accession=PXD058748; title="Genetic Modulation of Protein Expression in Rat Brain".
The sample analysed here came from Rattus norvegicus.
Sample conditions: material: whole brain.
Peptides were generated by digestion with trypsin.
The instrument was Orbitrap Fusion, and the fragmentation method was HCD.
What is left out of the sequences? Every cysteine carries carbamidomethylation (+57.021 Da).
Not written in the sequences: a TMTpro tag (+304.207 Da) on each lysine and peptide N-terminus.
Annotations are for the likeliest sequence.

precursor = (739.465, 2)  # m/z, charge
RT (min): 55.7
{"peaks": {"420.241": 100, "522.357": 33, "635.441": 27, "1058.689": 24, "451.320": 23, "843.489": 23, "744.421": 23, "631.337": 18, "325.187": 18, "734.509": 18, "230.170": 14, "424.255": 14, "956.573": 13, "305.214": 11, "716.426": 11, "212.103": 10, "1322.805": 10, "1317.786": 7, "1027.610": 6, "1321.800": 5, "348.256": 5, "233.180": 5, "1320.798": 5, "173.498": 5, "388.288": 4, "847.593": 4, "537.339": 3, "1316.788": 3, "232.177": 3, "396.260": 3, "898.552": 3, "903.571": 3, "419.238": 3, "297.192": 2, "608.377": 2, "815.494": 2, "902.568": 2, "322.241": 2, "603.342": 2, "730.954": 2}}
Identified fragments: 212.103 int. PN, 305.214 intact tag, 325.187 int. PNI, 420.241 b1, 424.255 int. PNIV, 451.320 y1, 522.357 y2, 537.339 int. PNIVI, 603.342 a3, 608.377 int. PNIVIA, 631.337 b3, 635.441 y3, 716.426 a4, 730.954 prec-NH3^2, 734.509 y4, 744.421 b4, 815.494 a5, 843.489 b5, 847.593 y5, 956.573 b6, 1027.610 b7, 1058.689 y7
First choice: DPNIVIAK
Chance of being right: 0.99
Close rivals: nothing close
Mods: only the fixed ones; Calculated monoisotopic mass: 1476.9161 Da; Intensity explained: 82%; Bond coverage: 6 of 7; Protein: Protein disulfide-isomerase A3 (Pdia3, P11598); Location: 426-433; Precursor neutral mass: 1476.915 Da